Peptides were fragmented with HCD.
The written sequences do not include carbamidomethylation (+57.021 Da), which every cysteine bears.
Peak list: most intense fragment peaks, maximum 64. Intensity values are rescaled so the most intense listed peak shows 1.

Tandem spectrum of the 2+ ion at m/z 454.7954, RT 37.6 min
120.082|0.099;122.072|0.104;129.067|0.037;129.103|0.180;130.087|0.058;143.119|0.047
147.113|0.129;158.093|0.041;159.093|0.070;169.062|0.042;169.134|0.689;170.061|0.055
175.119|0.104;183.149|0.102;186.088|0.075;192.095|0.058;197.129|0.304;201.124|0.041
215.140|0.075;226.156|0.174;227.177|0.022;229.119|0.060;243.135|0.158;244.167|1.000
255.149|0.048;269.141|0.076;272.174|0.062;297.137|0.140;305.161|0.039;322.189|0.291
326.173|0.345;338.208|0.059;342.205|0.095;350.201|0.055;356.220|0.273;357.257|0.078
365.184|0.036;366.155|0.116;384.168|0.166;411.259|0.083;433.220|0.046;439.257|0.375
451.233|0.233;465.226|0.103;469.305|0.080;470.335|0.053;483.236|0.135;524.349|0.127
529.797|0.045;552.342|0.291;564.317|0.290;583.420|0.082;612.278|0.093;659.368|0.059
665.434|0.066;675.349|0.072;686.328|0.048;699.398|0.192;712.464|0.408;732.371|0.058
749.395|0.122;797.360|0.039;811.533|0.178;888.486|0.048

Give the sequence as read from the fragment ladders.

Neutral precursor mass: 907.576 Da, from m/z 454.7954 at charge 2+.

y ladder as read from the C-terminus, with water plus a proton (19.018) as the base:
y1 147.113: +128.095 = K
y2 244.167: +97.054 = P
y4 470.335: +226.168 = tentatively L/I + L/I
y5 583.420: +113.085 = L/I
y6 712.464: +129.044 = E
y7 811.533: +99.069 = V
Gap from the last y ion to MH+: 97.05 = P

Starting from a proton (1.007), the b series reads from the N-terminus:
b2 197.129: +196.122 = tentatively P + V, order unknown
b3 326.173: +129.044 = E
b4 439.257: +113.084 = L/I
b5 552.342: +113.085 = L/I
Interval from the last b ion to the full peptide (MH+ less H2O): 338.23 = an unread stretch

Across the two ladders, b 552.342 to the complement of y 244.167: 113.08 = L/I

The match is PVEILIPK (calculated mass 907.574 Da). Caveat: nothing in these steps tells L from I.

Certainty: firm
Fragment annotation:
244.17: y2
169.13: a2
712.46: y6
439.26: b4
326.17: b3
197.13: b2
552.34: b5
356.22: int(EIL)
129.10: y1-H2O
811.53: y7
226.16: y2-H2O
243.14: int(EI)
147.11: y1
524.35: a5
342.21: int(VEI)
411.26: a4
583.42: y5
469.31: int(EILI)
215.14: int(EI-CO)
229.12: int(VE)
338.21: int(EIL-H2O)
130.09: y1-NH3
470.34: y4
201.12: int(VE-CO)
227.18: int(IL)